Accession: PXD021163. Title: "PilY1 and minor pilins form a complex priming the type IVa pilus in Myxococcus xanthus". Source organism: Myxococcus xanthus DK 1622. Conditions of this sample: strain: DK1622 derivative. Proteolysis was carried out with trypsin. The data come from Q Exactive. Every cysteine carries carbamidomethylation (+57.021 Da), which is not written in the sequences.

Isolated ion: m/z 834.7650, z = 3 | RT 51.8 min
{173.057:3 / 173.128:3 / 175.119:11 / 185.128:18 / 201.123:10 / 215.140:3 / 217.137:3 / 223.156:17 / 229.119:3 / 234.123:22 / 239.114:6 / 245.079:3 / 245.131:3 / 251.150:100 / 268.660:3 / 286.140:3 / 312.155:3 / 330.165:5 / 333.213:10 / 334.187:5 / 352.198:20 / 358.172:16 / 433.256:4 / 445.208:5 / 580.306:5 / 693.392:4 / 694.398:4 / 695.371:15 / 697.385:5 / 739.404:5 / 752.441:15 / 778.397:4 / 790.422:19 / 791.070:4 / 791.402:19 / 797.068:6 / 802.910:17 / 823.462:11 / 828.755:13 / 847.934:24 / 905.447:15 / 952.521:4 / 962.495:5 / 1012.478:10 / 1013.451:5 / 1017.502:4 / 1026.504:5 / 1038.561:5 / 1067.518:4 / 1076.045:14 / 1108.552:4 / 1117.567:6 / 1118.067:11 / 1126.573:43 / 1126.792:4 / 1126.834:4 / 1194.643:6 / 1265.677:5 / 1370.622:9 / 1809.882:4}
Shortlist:
1. IHTVELN(+0.98)DGEKAELEKSFQSVK (high, 99%)
Modified residues: deamidation on N7 | Chemical formula: C109H176N28O39 | Mass error: +3.3 ppm | Share of listed intensity explained: 70% | Source protein: Malate dehydrogenase (mdh, Q6ZZC6) | Protein positions: 285-306 | Protein's organism: Myxococcus xanthus | Neutral mass: 2501.273 Da | Residues the ladder does not order: G9-E10, E13-L14, S17-Q19, S20-K22
Ion assignments:
  173.057 internal DG
  173.128 internal TV-CO
  201.123 internal TV
  223.156 a2+
  229.119 internal VE
  239.114 internal HT
  251.150 b2+
  312.155 internal TVE-H2O
  330.165 internal TVE
  333.213 y3+
  334.187 b3-H2O+
  352.198 b3+
  433.256 b4-H2O+
  580.306 b5+
  693.392 b6+
  695.371 y6+
  697.385 y12++
  790.422 y14++
  791.402 b7-NH3+
  797.068 y21+++
  823.462 y7+
  828.755 prec-H2O+++
  847.934 y15++
  905.447 y16++
  952.521 y8+
  1017.502 y18-H2O++
  1026.504 y18++
  1067.518 y19-NH3++
  1076.045 y19++
  1117.567 y20-H2O++
  1118.067 y20-NH3++
  1126.573 y20++
  1194.643 y10+
  1265.677 y11+
  1809.882 y16+